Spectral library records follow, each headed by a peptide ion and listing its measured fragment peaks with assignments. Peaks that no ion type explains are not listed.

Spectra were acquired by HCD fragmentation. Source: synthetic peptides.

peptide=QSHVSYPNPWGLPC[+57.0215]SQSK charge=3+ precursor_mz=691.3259
1159.5576 / 16.8% y10
1062.5031 / 16.2% y9
913.4089 / 36.8% b8
896.3980 / 13.8% b8-NH3
895.4097 / 8.9% b8-H2O
876.4210 / 57.6% y8
802.3583 / 7.5% y14-NH3++
706.3169 / 100.0% y6
702.3187 / 28.4% b6
689.2973 / 8.4% y6-NH3
685.3283 / 12.8% precursor-H2O+++
580.2809 / 16.7% y10++
539.2582 / 10.2% b5
457.2097 / 9.8% b8++
452.2242 / 6.6% b4
449.2371 / 6.9% y4
400.1892 / 8.3% b7++
353.6633 / 13.5% y6++
341.1626 / 13.5% internal-PWG
284.1403 / 13.3% internal-PW
256.1449 / 12.9% internal-PW-CO
237.1329 / 6.0% internal-HV
212.1025 / 20.0% internal-PN
187.1079 / 11.0% internal-VS
159.0918 / 9.6% imm. W
147.1124 / 11.9% y1
136.0754 / 19.1% imm. Y
133.0430 / 8.7% imm. C(cam)
130.0858 / 6.9% y1-NH3
129.1019 / 21.2% y1-H2O
110.0713 / 28.1% imm. H
Estimated confidence: firm

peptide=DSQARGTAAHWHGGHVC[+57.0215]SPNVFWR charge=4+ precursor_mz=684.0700
1181.5356 / 9.4% b11
1164.5624 / 11.2% y9
1065.4948 / 56.6% y8
995.4636 / 29.6% b10
949.4126 / 10.4% b18-H2O++
905.4595 / 65.0% y7
869.9078 / 24.6% y14++
858.4078 / 48.7% b9
834.8959 / 19.7% b16++
830.4084 / 11.8% a9
818.4299 / 97.7% y6
801.4126 / 5.6% y6-NH3
785.3552 / 100.0% b15++
776.8606 / 43.6% y13++
768.3594 / 9.3% y13-NH3++
721.3782 / 23.9% y5
716.8247 / 29.5% b14++
709.6427 / 14.4% b20+++
708.3380 / 15.7% y12++
688.3175 / 12.0% b13++
680.3135 / 13.1% y11++ M+1
679.8146 / 11.6% y11++
659.8089 / 14.9% b12++
651.3069 / 13.2% y10++
625.9606 / 6.2% y15+++
610.2714 / 17.0% b17+++
607.3346 / 18.8% y4
591.2793 / 10.4% b11++
556.9299 / 8.6% b16+++
524.2406 / 28.1% y8-H2O++
523.9047 / 25.4% b15+++
508.2662 / 29.4% y3
498.2350 / 31.9% b10++
409.7187 / 23.6% y6++
385.1900 / 12.7% b8-H2O++
324.1451 / 10.5% internal-HW
252.1088 / 7.5% internal-HGG
230.1128 / 5.6% internal-GTA
212.1028 / 12.7% internal-PN
185.0918 / 8.3% internal-SP
175.1183 / 13.7% y1
159.0915 / 16.6% imm. W
133.0431 / 16.5% imm. C(cam)
120.0806 / 6.6% imm. F
110.0712 / 43.6% imm. H
Estimated confidence: firm

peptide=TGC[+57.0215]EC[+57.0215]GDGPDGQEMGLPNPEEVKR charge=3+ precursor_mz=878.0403
1664.5992 / 3.2% b16
1583.7864 / 2.1% y14
1551.5040 / 5.5% b15
1533.4995 / 2.4% b15-H2O
1398.6947 / 5.0% y12
1363.4517 / 5.6% b13
1345.4412 / 2.4% b13-H2O
1269.6552 / 8.0% y11
1237.5154 / 2.0% y22++
1234.4055 / 3.3% b12
1157.5128 / 9.1% y21++
1148.5103 / 4.5% y21-H2O++
1138.6205 / 17.7% y10
1092.9922 / 21.8% y20++
1084.4590 / 3.4% y20-NH3++
1083.9969 / 3.2% y20-H2O++
1081.6083 / 4.5% y9
1049.3237 / 2.8% b10
1012.9705 / 20.2% y19++
984.4666 / 5.4% y18++
968.5152 / 100.0% y8
951.4902 / 5.1% y8-NH3
926.9464 / 30.4% y17++
917.9442 / 3.0% y17-H2O++
898.4429 / 6.7% y16++
872.0497 / 2.6% precursor-H2O+++
871.4667 / 6.2% y7
837.2402 / 3.3% b8
825.3472 / 3.1% y22+++
792.3996 / 7.7% y14++
780.2227 / 10.4% b7
762.2201 / 3.1% b7-H2O
757.4205 / 33.5% y6
635.3349 / 4.3% y11++
608.1786 / 6.9% b5
590.1725 / 2.3% b5-H2O
569.8154 / 4.3% y10++
541.3062 / 5.2% y9++
531.3293 / 3.3% y4
484.7613 / 41.5% y8++
476.2490 / 4.6% y8-NH3++
450.1134 / 2.2% internal-C[+57.0215]EC[+57.0215]
448.1481 / 9.8% b4
436.2366 / 3.4% y7++
402.2811 / 3.5% y3
379.2134 / 8.1% y6++
347.1027 / 2.1% internal-GC[+57.0215]E
319.1071 / 13.5% b3
303.2123 / 3.5% y2
291.1110 / 2.0% a3
290.0804 / 5.4% internal-C[+57.0215]E
270.1066 / 2.1% internal-DGP
218.0586 / 2.0% internal-GC[+57.0215]
212.1027 / 13.0% internal-PN
184.1079 / 2.6% internal-PN-CO
175.1189 / 6.4% y1
159.0761 / 2.8% b2
133.0430 / 16.9% imm. C(cam)
Estimated confidence: firm

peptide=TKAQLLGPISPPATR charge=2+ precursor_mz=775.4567
1320.7640 / 20.1% y13
1249.7313 / 11.1% y12
1232.7061 / 1.3% y12-NH3
1121.6740 / 19.9% y11
1008.5837 / 50.3% y10
922.5710 / 6.3% b9
895.4998 / 100.0% y9
838.4781 / 44.8% y8
766.9440 / 6.7% precursor-NH3++
766.4506 / 4.1% precursor-H2O++
741.4200 / 1.2% y7
724.9323 / 4.8% y14++
712.4357 / 13.8% b7
695.4119 / 1.7% b7-NH3
694.4235 / 2.6% b7-H2O
684.4377 / 2.0% a7
660.8860 / 1.2% y13++
655.4136 / 26.9% b6
638.3871 / 5.3% b6-NH3
637.4015 / 4.7% b6-H2O
628.3409 / 14.1% y6
627.4196 / 6.0% a6
625.3668 / 1.4% y12++
542.3304 / 12.8% b5
541.3091 / 22.1% y5
525.3035 / 4.5% b5-NH3
524.3199 / 1.9% b5-H2O
524.2817 / 2.3% y5-NH3
514.3344 / 3.4% a5
444.2570 / 2.3% y4
441.2804 / 2.4% internal-KAQL
429.2450 / 4.9% b4
426.2711 / 4.1% internal-AQLL
412.2205 / 3.5% b4-NH3
355.2341 / 1.2% internal-QLL
313.1866 / 9.9% internal-AQL
301.1872 / 5.4% b3
283.1758 / 3.8% b3-H2O
276.1673 / 1.3% y2
242.1494 / 2.5% internal-QL
230.1500 / 11.9% b2
212.1390 / 1.9% b2-H2O
211.1435 / 1.4% internal-PI
200.1029 / 3.5% internal-AQ
175.1191 / 4.8% y1
Estimated confidence: firm

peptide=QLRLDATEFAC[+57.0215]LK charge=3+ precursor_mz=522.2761
939.4608 / 1.3% y8
927.4898 / 8.3% b8
910.4632 / 4.1% b8-NH3
868.4237 / 3.9% y7
798.4471 / 7.6% b7
781.4247 / 5.1% b7-NH3
780.4362 / 4.5% b7-H2O
767.3755 / 21.4% y6
749.3652 / 3.7% y6-H2O
718.8807 / 2.5% y12++
697.3989 / 13.7% b6
680.3726 / 10.1% b6-NH3
662.3395 / 3.3% y11++
644.3094 / 1.2% b11-H2O++
638.3329 / 45.5% y5
626.3618 / 4.9% b5
609.3350 / 6.8% b5-NH3
564.2964 / 1.0% b10-H2O++
537.7825 / 1.5% b9++
528.7776 / 1.6% b9-H2O++
516.2730 / 100.0% precursor-H2O+++
494.3100 / 1.3% b4-NH3
491.2646 / 24.8% y4
464.2486 / 4.4% b8++
455.2428 / 10.4% b8-H2O++
434.7152 / 3.8% y7++
420.2273 / 8.9% y3
399.7268 / 5.1% b7++
390.7216 / 8.7% b7-H2O++
379.1436 / 1.6% internal-FAC[+57.0215]
375.1856 / 1.7% y6-H2O++
349.2033 / 4.1% b6++
340.1979 / 2.2% b6-H2O++
319.6701 / 9.6% y5++
313.6842 / 1.7% b5++
304.6791 / 4.2% b5-H2O++
260.1967 / 4.4% y2
231.0975 / 3.9% internal-TE
214.1552 / 1.3% a2
213.0869 / 1.4% internal-TE-H2O
203.1024 / 1.8% internal-TE-CO
147.1129 / 2.7% y1
129.1024 / 2.6% y1-H2O
120.0809 / 10.7% imm. F
Estimated confidence: firm

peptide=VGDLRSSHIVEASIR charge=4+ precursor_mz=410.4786
852.4335 / 2.0% b8
787.4627 / 2.3% y7
674.3837 / 18.6% y6
597.3200 / 1.8% b11++
575.3150 / 23.2% y5
557.3088 / 1.5% y5-H2O
532.7983 / 1.1% b10++
513.9463 / 100.0% y14+++
494.9389 / 5.5% y13+++
483.2611 / 10.7% b9++
456.5966 / 24.5% y12+++
446.2717 / 9.3% y4
426.7197 / 12.5% b8++
417.7159 / 1.5% b8-H2O++
398.5473 / 2.0% b11+++
375.2357 / 4.0% y3
355.5326 / 1.7% b10+++
322.5104 / 1.2% b9+++
272.1242 / 1.7% b3
213.1599 / 2.1% internal-IV
201.1233 / 1.3% internal-SI
185.1645 / 3.2% internal-IV-CO
175.1200 / 1.9% y1
173.1280 / 1.4% internal-SI-CO
157.0970 / 1.6% b2
129.1024 / 4.8% a2
110.0709 / 1.2% imm. H
Estimated confidence: firm